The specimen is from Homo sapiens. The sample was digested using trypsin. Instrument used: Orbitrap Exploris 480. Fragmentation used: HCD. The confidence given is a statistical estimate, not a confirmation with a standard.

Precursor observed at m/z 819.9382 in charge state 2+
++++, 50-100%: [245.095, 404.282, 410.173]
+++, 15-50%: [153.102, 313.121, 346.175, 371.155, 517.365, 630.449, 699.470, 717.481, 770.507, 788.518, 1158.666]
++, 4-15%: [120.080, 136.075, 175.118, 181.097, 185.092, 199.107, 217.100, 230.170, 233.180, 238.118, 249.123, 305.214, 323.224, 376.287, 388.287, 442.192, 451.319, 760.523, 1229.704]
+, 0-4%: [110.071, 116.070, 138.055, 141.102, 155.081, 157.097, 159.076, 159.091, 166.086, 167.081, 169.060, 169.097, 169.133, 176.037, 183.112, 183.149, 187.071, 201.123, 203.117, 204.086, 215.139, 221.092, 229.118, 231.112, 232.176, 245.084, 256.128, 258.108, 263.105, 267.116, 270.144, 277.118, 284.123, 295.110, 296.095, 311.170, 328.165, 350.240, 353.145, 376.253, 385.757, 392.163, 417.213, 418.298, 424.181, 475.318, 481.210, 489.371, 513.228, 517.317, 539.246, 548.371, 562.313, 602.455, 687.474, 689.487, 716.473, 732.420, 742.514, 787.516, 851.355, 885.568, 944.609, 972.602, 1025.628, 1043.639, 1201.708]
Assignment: (tmtpro)-VIISAPSADAPM(ox)F - very strong, 99%
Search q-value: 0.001; Taxon: Homo sapiens; Neutral mass: 1637.862 Da; Peptide ends: one end was not made by the enzyme; Order taken from the database: none
Peak annotations: y3+ (410.173), internal PM(ox) (245.095), b1+ (404.282), b5+ (788.518), b2+ (517.365), b4+ (717.481), b3+ (630.449), b5-H2O+ (770.507), y2+ (313.121), y3-CH4SO+ (346.175), b9+ (1158.666), b4-H2O+ (699.470), internal PSAD (371.155), a1+ (376.287), imm(F) (120.080), y2-CH4SO+ (249.123), tag ion (305.214), b10+ (1229.704), a5+ (760.523), internal PSADA (442.192), internal PM(ox)-CO (217.100), internal PS (185.092), internal SAP-H2O (238.118), y3-H2O+ (392.163), b7+ (972.602), internal AP-CO (141.102), y4+ (481.210), a2+ (489.371), a3+ (602.455), internal PS-H2O (167.081), y4-CH4SO+ (417.213), internal AP (169.097), a10+ (1201.708), y2-H2O+ (295.110), y8+ (851.355), internal IS-H2O (183.112), a4+ (689.487), internal IS (201.123), internal SAP (256.128), internal PS-CO (157.097), internal DAP (284.123), b8+ (1043.639), internal SA (159.076), b8-H2O+ (1025.628), internal PSADAP (539.246), b6+ (885.568), a7+ (944.609), internal ADA (258.108), y1+ (166.086), internal AD (187.071)